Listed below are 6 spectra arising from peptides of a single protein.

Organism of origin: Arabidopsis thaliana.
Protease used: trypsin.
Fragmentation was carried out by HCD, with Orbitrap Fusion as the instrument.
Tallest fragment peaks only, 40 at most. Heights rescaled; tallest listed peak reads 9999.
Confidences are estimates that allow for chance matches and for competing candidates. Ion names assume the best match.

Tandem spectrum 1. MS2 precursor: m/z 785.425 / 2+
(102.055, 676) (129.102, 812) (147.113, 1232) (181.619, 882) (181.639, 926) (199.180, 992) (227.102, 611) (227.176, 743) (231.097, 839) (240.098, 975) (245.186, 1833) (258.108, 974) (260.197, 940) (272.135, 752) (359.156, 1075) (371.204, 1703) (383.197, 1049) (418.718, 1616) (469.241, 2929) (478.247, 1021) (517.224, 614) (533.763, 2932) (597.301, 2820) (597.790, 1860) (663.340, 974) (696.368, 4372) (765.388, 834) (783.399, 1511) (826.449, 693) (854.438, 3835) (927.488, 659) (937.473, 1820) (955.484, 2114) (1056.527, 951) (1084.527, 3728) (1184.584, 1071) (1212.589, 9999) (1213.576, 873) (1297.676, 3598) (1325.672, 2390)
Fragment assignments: 245.186 y2, 272.135 b2, 371.204 b3, 597.301 b5, 696.368 b6, 783.399 b7, 854.438 b8, 955.484 b9, 478.247 b9(2+), 1084.527 b10, 1212.589 b11, 1325.672 b12, 663.340 b12(2+), 227.176 y2-H2O, 765.388 b7-H2O, 383.197 b7-H2O(2+), 418.718 b8-H2O(2+), 937.473 b9-H2O, 469.241 b9-H2O(2+), 533.763 b10-H2O(2+), 597.790 b11-H2O(2+), 927.488 a9, 1056.527 a10, 1297.676 a12, 227.102 int PE, 231.097 int TE, 240.098 int EQ-H2O, 258.108 int EQ, 359.156 int TEQ, 102.055 imm E
Leading candidate: RDVPEVSATEQIIL - 99%

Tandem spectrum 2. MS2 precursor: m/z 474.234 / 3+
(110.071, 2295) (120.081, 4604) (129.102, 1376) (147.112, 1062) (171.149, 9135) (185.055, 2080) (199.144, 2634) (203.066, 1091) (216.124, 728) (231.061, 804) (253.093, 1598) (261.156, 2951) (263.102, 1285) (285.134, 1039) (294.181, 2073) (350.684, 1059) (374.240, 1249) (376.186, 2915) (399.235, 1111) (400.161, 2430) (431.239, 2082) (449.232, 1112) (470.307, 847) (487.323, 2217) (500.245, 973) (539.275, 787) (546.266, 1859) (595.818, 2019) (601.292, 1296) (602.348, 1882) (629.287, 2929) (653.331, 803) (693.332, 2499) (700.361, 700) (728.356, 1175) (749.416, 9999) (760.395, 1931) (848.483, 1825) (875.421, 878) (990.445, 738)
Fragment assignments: 147.112 y1, 294.181 y2, 431.239 y3, 216.124 y3(2+), 546.266 y4, 693.332 y5, 539.275 y8(2+), 595.818 y9(2+), 653.331 y10(2+), 231.061 b2, 500.245 b4, 629.287 b5, 728.356 b6, 875.421 b7, 990.445 b8, 129.102 y1-H2O, 203.066 a2, 601.292 a5, 700.361 a6, 376.186 int EVF, 399.235 int IRE, 400.161 int FDH, 110.071 imm H, 120.081 imm F
Leading candidate: DDIREVFDHFK - 99%

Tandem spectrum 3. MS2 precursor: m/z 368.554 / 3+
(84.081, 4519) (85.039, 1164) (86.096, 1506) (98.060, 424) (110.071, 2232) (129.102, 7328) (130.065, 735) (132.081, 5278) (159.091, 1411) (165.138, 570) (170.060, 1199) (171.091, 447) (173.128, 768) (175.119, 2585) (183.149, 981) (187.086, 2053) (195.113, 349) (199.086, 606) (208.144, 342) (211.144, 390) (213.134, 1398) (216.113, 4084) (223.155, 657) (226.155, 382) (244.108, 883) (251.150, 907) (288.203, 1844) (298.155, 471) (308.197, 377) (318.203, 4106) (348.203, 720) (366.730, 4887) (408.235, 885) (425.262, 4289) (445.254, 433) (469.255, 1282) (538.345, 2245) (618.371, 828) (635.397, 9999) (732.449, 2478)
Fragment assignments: 175.119 y1, 288.203 y2, 425.262 y3, 213.134 y3(2+), 538.345 y4, 635.397 y5, 318.203 y5(2+), 732.449 y6, 366.730 y6(2+), 244.108 b2, 469.255 b4, 408.235 y3-NH3, 618.371 y5-NH3, 216.113 a2, 183.149 int PL-CO, 195.113 int PP, 211.144 int PL, 223.155 int LH-CO, 226.155 int KP, 251.150 int LH, 308.197 int PPL, 348.203 int PLH, 445.254 int PPLH, 84.081 imm K-NH3, 86.096 imm L/I, 110.071 imm H, 159.091 imm W
Leading candidate: GWKPPLHIR - 99%

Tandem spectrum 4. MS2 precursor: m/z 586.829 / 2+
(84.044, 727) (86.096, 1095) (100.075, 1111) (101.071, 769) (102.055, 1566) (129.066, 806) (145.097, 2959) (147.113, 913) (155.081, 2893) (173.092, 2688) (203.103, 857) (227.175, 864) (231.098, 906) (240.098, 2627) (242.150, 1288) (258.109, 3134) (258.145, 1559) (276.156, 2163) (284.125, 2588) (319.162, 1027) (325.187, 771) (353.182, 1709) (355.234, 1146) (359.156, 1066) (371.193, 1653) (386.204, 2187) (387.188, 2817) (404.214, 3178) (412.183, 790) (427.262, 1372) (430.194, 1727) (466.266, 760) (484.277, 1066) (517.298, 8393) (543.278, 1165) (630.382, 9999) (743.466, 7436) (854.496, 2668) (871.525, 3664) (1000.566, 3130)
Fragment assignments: 147.113 y1, 276.156 y2, 404.214 y3, 517.298 y4, 630.382 y5, 743.466 y6, 871.525 y7, 1000.566 y8, 173.092 b2, 430.194 b4, 543.278 b5, 258.145 y2-H2O, 386.204 y3-H2O, 387.188 y3-NH3, 854.496 y7-NH3, 427.262 y7-H2O(2+), 155.081 b2-H2O, 284.125 b3-H2O, 412.183 b4-H2O, 145.097 a2, 203.103 int TE-CO, 227.175 int II, 231.098 int TE, 240.098 int EQ-H2O, 242.150 int QI, 258.109 int EQ, 353.182 int EQI-H2O, 355.234 int QII, 359.156 int TEQ, 371.193 int EQI, 484.277 int EQII, 84.044 imm E-H2O, 86.096 imm L/I, 101.071 imm Q, 102.055 imm E
Leading candidate: ATEQIILQEK - 99%

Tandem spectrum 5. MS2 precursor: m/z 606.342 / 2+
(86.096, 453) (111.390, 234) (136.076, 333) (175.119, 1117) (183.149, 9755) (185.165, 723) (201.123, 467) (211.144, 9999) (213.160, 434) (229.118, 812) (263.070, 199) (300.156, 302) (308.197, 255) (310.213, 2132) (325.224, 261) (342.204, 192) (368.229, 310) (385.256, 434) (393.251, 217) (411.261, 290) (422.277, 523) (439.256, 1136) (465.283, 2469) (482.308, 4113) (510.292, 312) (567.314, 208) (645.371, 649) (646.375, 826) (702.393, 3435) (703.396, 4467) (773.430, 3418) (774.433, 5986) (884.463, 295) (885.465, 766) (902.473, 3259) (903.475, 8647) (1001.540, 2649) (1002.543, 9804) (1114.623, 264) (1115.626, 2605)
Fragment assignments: 175.119 y1, 385.256 y3, 482.308 y4, 645.371 y5, 702.393 y6, 773.430 y7, 902.473 y8, 1001.540 y9, 1114.623 y10, 211.144 b2, 310.213 b3, 439.256 b4, 510.292 b5, 567.314 b6, 368.229 y3-NH3, 465.283 y4-NH3, 884.463 y8-H2O, 183.149 a2, 411.261 a4, 185.165 int LV-CO, 201.123 int VE-CO, 213.160 int LV, 229.118 int VE, 300.156 int VEA, 308.197 int PPL, 342.204 int LVE, 86.096 imm L/I, 136.076 imm Y
Leading candidate: PLVEAGYPPLR - 99%

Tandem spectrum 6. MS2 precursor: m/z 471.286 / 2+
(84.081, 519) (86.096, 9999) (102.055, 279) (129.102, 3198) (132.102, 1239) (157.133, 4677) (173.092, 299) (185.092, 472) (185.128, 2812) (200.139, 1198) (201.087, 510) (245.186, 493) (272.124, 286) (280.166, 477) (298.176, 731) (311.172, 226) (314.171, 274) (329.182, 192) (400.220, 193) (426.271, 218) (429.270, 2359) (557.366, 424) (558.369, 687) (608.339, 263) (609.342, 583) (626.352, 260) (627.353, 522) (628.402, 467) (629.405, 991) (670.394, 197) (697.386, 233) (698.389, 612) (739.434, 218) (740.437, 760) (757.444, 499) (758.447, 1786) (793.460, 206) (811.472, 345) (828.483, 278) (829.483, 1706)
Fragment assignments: 132.102 y1, 245.186 y2, 429.270 y4, 557.366 y5, 628.402 y6, 757.444 y7, 828.483 y8, 185.128 b2, 314.171 b3, 697.386 b7, 739.434 y7-H2O, 157.133 a2, 173.092 int AE-CO, 185.092 int PS, 200.139 int AK, 201.087 int AE, 272.124 int AEA, 280.166 int PSL-H2O, 298.176 int PSL, 311.172 int EAK-H2O, 329.182 int EAK, 400.220 int AEAK, 426.271 int KPSL, 84.081 imm K-NH3, 86.096 imm L/I, 102.055 imm E
Leading candidate: LAEAKPSLL - 99%

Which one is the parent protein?
DEAD-box ATP-dependent RNA helicase 35 (RH35, Q9LU46).

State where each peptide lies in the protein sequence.
LAEAKPSLL (47-55), RDVPEVSATEQIIL (63-76), ATEQIILQEK (70-79), GWKPPLHIR (110-118), PLVEAGYPPLR (248-258), DDIREVFDHFK (321-331).

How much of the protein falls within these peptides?
The peptides cover 57 of the 591 residues, i.e. 10%.